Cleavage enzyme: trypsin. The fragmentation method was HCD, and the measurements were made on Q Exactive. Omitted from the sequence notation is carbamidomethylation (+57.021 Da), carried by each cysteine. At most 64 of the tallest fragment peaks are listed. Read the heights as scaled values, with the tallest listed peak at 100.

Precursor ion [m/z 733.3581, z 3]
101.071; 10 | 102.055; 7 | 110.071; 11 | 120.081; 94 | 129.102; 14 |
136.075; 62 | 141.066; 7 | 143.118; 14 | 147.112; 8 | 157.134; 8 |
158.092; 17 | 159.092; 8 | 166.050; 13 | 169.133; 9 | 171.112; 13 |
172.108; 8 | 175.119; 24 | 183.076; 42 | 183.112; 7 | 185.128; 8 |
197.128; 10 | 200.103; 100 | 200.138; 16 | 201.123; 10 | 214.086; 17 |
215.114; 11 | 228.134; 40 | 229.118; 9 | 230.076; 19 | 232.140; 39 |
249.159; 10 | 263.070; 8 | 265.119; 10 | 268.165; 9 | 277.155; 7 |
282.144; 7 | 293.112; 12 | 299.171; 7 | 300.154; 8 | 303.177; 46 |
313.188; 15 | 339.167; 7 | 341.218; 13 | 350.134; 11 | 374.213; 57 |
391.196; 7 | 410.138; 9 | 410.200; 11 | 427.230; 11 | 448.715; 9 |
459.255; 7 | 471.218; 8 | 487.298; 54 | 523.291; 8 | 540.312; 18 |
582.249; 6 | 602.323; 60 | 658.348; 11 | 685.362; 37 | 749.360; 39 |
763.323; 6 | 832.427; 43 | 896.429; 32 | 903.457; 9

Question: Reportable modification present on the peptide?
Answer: Yes, list oxidation on M14.

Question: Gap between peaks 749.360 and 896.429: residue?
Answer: The difference is 147.069, which corresponds to phenylalanine (F), residue mass 147.068.

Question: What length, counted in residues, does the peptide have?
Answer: Residues: 20.

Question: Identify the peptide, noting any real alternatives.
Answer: AQLNLYEGLDNAFM(+15.99)DLAAGR, probability 0.99

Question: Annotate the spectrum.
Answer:
101.071 → imm Q
102.055 → imm E
120.081 → imm F
136.075 → imm Y
143.118 → internal-GL-CO
157.134 → internal-LA-CO
158.092 → y1-NH3
171.112 → internal-GL
172.108 → a2
175.119 → y1
183.076 → b2-NH3
185.128 → internal-LA
200.103 → b2
200.138 → internal-LN-CO
201.123 → internal-LD-CO
215.114 → y2-NH3
228.134 → internal-LN
229.118 → internal-LD
230.076 → internal-DN
232.140 → y2
249.159 → internal-LY-CO
263.070 → internal-M(+15.99)D
265.119 → internal-YE-CO
277.155 → internal-LY
282.144 → internal-EGL-H2O
293.112 → internal-YE
300.154 → internal-EGL
303.177 → y3
313.188 → b3
341.218 → internal-LNL
350.134 → internal-YEG
374.213 → y4
391.196 → internal-NLY
410.138 → internal-FM(+15.99)D
410.200 → b4-NH3
427.230 → b4
448.715 → y8++
487.298 → y5
523.291 → b5-NH3
540.312 → b5
602.323 → y6
685.362 → b6-H2O
749.360 → y7
832.427 → y8-CH4SO
896.429 → y8

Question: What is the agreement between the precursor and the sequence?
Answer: The calculated m/z is 733.3564, so the error is +2.3 ppm.

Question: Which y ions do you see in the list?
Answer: y1, y2, y3, y4, y5, y6, y7 and y8.

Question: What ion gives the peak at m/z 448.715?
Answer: The peak at m/z 448.715 is y8++: the last 8 residues (FMDLAAGR), charge 2+.

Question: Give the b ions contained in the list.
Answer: b2, b3, b4 and b5.